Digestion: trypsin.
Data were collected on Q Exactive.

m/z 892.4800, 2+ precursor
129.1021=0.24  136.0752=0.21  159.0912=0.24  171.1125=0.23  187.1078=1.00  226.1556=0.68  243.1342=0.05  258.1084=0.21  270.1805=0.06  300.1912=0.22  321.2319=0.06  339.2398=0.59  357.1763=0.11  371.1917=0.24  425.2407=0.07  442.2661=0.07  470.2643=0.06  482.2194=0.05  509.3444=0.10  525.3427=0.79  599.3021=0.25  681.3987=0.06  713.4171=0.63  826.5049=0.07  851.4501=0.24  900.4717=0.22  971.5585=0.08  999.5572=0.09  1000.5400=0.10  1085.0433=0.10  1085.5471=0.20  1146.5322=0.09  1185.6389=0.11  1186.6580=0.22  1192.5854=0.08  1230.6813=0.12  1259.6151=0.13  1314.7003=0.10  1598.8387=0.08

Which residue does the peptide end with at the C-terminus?
Alanine [A].

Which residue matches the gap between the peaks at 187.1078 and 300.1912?
A gap of 113.0834 fits leucine or isoleucine (L/I), residue mass 113.0841.

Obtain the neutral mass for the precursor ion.
(m/z − 1.00728) × 2 = 1782.945 Da.

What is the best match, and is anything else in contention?
1) VAEGLEVDEFGLPKLPA, 99%

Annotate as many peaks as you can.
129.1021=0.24[?]  136.0752=0.21[?]  159.0912=0.24[?]  171.1125=0.23[b2]  187.1078=1.00[y2]  226.1556=0.68[?]  243.1342=0.05[?]  258.1084=0.21[int. AEG]  270.1805=0.06[?]  300.1912=0.22[y3]  321.2319=0.06[?]  339.2398=0.59[int. LPK]  357.1763=0.11[b4]  371.1917=0.24[int. AEGL]  425.2407=0.07[?]  442.2661=0.07[a5]  470.2643=0.06[b5]  482.2194=0.05[?]  509.3444=0.10[?]  525.3427=0.79[y5]  599.3021=0.25[b6]  681.3987=0.06[?]  713.4171=0.63[?]  826.5049=0.07[?]  851.4501=0.24[?]  900.4717=0.22[?]  971.5585=0.08[y9]  999.5572=0.09[?]  1000.5400=0.10[?]  1085.0433=0.10[?]  1085.5471=0.20[?]  1146.5322=0.09[b11]  1185.6389=0.11[y11]  1186.6580=0.22[?]  1192.5854=0.08[?]  1230.6813=0.12[?]  1259.6151=0.13[b12]  1314.7003=0.10[y12]  1598.8387=0.08[?]

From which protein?
Charged multivesicular body protein 5 (vps-60, O16458), residues 201 to 217.

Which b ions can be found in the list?
b2, b4, b5, b6, b11 and b12.

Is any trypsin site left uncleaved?
The count is 1, after K14.